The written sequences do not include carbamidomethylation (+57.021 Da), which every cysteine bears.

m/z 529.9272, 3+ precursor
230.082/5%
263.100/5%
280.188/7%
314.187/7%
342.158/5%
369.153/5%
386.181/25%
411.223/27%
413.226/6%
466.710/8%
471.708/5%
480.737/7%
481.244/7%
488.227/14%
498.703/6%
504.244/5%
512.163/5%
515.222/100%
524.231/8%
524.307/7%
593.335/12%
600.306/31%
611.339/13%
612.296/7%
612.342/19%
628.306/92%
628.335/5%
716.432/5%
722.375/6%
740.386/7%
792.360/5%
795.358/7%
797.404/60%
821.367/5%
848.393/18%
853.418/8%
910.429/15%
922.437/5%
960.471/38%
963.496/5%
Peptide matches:
- RGGDEIYGESIYTK (prob. 0.99)
Mods: none | Formula: C69H106N18O25 | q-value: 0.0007 | Neutral mass: 1586.760 Da | Peptide ends: one end was not made by the enzyme | Residues the ladder does not order: R1-D4, Y12-K14
Fragment matches:
| m/z | ion |
|---|---|
| 515.222 | b5 |
| 628.306 | b6 |
| 797.404 | y7 |
| 960.471 | y8 |
| 600.306 | a6 |
| 411.223 | y3 |
| 386.181 | b4 |
| 848.393 | b8 |
| 611.339 | y5 |
| 593.335 | y5-H2O |
| 524.231 | b10-NH3++ |
| 480.737 | y8++ |
| 524.307 | y4 |
| 740.386 | y6 |
| 722.375 | y6-H2O |
| 369.153 | b4-NH3 |

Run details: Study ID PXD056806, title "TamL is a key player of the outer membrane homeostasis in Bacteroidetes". The sample derives from Flavobacterium johnsoniae. Sample details: medium: CYE medium. The proteins were cleaved with trypsin. Recorded on timsTOF Pro.